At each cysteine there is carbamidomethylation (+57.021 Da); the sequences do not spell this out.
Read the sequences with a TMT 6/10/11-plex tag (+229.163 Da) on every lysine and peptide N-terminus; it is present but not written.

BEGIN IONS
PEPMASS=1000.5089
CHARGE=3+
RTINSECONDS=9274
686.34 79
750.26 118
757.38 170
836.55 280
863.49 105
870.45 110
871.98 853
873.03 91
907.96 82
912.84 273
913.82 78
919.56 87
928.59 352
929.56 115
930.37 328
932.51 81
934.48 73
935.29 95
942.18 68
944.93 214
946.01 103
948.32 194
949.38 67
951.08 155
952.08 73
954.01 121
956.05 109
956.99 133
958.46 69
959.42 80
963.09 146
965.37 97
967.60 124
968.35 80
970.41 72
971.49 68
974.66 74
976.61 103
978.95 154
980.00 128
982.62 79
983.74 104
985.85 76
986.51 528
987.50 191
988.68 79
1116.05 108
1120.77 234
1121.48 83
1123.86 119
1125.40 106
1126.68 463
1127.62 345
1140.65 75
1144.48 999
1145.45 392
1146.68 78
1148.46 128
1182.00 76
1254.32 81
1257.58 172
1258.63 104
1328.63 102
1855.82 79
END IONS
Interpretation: WVEENVPSSVTDVALPALLDSDEER (prob. 90%)
Formula: C128[13C]4H208N31[15N]O47; Monoisotopic mass: 2998.4974 Da; Share of listed intensity explained: 43%; Cleavages seen: 5 of 24; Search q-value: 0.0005; Protein: Transmembrane protein 87A (TMEM87A, Q8NBN3); Position in protein: 520-544; Measured neutral mass: 2998.505 Da
Peak labels: y6 at 750.26; b13++ at 836.55; b5-NH3 at 870.45; y16++ or b14++ at 871.98; b15-H2O++ at 919.56; b15++ at 928.59; y8-NH3 or y18++ at 959.42; y8 at 976.61; b6 at 986.51; b6 isotope at 987.50; b19++ at 1125.40; y10 at 1144.48; y10 isotope at 1145.45; y11 or b9 at 1257.58; y12 at 1328.63; b15 at 1855.82

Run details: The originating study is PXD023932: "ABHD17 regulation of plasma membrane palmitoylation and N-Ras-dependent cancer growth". The sample analysed here came from Homo sapiens. Sample details: strain: OCI-AML3; material: cells. Protease: trypsin. Frag. method: CID. The fragment scans are low resolution (about ±0.5 m/z).